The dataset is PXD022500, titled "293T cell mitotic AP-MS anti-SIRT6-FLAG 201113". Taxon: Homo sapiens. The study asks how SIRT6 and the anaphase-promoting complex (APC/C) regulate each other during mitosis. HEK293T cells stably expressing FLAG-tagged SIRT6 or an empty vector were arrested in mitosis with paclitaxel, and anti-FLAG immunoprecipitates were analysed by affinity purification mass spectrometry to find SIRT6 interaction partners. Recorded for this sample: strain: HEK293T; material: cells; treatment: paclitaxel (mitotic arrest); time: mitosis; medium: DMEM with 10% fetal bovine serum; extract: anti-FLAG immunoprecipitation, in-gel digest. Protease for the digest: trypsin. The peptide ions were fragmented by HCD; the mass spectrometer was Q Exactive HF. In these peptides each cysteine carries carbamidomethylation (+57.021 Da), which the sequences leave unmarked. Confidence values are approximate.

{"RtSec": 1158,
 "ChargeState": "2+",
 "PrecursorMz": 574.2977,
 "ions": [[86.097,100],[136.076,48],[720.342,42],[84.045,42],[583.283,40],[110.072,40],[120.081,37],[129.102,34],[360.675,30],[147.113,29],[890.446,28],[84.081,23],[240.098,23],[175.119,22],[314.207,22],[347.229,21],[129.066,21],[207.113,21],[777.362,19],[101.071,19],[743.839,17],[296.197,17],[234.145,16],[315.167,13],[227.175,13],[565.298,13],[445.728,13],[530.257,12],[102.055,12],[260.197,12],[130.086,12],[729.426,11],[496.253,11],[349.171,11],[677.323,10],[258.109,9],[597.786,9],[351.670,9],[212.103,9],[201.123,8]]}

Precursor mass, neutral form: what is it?
1146.581 Da, i.e. (m/z − 1.00728) × 2.

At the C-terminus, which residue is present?
Arginine, R.

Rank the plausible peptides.
SGLGLHSSFSR
How sure: 99%

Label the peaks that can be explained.
86.097 Imm-L/I | 110.072 Imm-H | 120.081 Imm-F | 175.119 y1 | 315.167 b4 | 351.670 y6-H2O 2+ | 360.675 y6 2+ | 445.728 y8 2+ | 496.253 y4 | 583.283 y5 | 720.342 y6 | 890.446 y8

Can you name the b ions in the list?
b4.

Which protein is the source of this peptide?
Zinc finger and BTB domain-containing protein 5 (ZBTB5, O15062), residues 509 to 519.

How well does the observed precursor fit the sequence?
The calculated value is m/z 574.2964, and the resulting error is +2.3 ppm.